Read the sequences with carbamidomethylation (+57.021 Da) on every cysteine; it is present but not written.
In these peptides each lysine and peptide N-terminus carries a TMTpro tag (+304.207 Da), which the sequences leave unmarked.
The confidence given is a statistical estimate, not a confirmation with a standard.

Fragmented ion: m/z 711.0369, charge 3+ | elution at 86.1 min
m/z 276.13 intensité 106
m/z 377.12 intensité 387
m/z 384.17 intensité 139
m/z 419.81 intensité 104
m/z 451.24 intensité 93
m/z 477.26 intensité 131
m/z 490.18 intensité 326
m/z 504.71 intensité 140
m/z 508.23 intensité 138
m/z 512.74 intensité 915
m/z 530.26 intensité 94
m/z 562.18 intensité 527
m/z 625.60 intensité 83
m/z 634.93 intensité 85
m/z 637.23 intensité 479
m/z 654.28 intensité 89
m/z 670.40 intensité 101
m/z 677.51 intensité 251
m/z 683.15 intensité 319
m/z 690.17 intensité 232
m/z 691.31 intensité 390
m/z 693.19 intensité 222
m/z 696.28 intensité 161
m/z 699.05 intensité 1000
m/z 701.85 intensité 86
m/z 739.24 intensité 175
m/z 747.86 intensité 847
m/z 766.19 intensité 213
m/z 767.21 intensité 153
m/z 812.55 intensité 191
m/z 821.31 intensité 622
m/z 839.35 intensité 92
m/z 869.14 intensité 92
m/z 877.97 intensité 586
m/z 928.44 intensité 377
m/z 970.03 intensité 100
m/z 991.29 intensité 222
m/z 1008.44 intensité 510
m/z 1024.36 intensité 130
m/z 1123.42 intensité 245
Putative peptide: DFSLADAVNQEFLTTR (0.99)
Modifications: only the fixed ones; Molecular formula: C88[13C]7H148N22[15N]2O31; Calculated mass: 2130.0918 Da; Error: -1.4 ppm; Intensity explained: 67%; Bond coverage: 10 of 15; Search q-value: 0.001; Protein: Desmin (DES, P17661); Neutral mass: 2130.089 Da; Peptide ends: one end was not made by the enzyme; Order taken from the database: D1-S3, L4-A5, N9-Q10, T15-R16
Fragment assignments:
m/z 276.13: y2 +TR
m/z 377.12: y3 +T
m/z 490.18: y4 +L
m/z 637.23: y5 +F
m/z 766.19: y6 +E
m/z 1008.44: y8 +NQ
m/z 504.71: y8++
m/z 654.28: b3 +DFS
m/z 419.81: b5++ +LA
m/z 477.26: b6++ +D
m/z 1024.36: b7 +A
m/z 512.74: b7++
m/z 1123.42: b8 +V
m/z 562.18: b8++
m/z 747.86: b11++ +NQE
m/z 821.31: b12++ +F
m/z 877.97: b13++ +L
m/z 928.44: b14++ +T
m/z 812.55: b12-H2O++
m/z 970.03: b15-H2O++
m/z 384.17: b4++ or y6++
m/z 683.15: b10++ or y12++

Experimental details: The sample is from Homo sapiens. Proteins were cut into peptides with trypsin. Fragmentation was carried out by CID, with Orbitrap Fusion Lumos as the instrument. Fragment tolerance: 0.5 m/z.